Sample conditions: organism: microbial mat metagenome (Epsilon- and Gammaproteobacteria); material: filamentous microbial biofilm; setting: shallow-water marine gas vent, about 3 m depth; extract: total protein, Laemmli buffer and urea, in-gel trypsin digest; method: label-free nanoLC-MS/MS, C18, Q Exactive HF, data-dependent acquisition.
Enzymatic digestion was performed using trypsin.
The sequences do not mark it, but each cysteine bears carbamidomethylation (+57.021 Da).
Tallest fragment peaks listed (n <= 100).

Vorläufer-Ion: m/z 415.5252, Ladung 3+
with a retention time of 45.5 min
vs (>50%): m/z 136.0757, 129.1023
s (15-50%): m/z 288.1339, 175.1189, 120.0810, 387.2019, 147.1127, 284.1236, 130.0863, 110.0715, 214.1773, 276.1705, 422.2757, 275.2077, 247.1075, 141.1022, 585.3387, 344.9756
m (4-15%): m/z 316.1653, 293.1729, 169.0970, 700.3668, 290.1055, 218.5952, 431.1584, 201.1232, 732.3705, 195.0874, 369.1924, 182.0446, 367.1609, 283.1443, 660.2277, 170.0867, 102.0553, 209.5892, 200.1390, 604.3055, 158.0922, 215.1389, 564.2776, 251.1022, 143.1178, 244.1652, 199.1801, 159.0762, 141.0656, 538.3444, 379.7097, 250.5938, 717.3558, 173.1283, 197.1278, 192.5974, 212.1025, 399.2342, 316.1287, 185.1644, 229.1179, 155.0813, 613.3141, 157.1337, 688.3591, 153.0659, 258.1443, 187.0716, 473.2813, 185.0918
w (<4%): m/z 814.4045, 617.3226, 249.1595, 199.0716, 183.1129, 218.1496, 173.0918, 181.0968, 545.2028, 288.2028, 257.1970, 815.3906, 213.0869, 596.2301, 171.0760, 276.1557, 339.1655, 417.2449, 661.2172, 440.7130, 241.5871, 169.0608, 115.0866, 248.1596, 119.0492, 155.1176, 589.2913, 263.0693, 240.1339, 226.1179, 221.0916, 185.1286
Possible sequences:
  PADM[Oxidation]NDYFKK [firm]
Chemical formula: C55H81N13O18S; Theoretical neutral mass: 1243.5543 Da; Precursor mass error: -0.4 ppm; Explained intensity: 46%; Bonds covered: 8 of 9; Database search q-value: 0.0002; Observed mass: 1243.554 Da; Stretches of unproven order: P1-A2
Identified fragments: Imm-F = 120.0810 | y1-18 = 129.1023 | y1-17 = 130.0863 | Imm-Y = 136.0757 | a2 = 141.1022 | y1 = 147.1127 | b2 = 169.0970 | y2-18 = 257.1970 | y2 = 275.2077 | b3 = 284.1236 | y4^2 = 293.1729 | b4-64 = 367.1609 | y3 = 422.2757 | b4 = 431.1584 | b5 = 545.2028 | y4 = 585.3387 | b6-64 = 596.2301 | b6 = 660.2277 | y5 = 700.3668 | y6 = 814.4045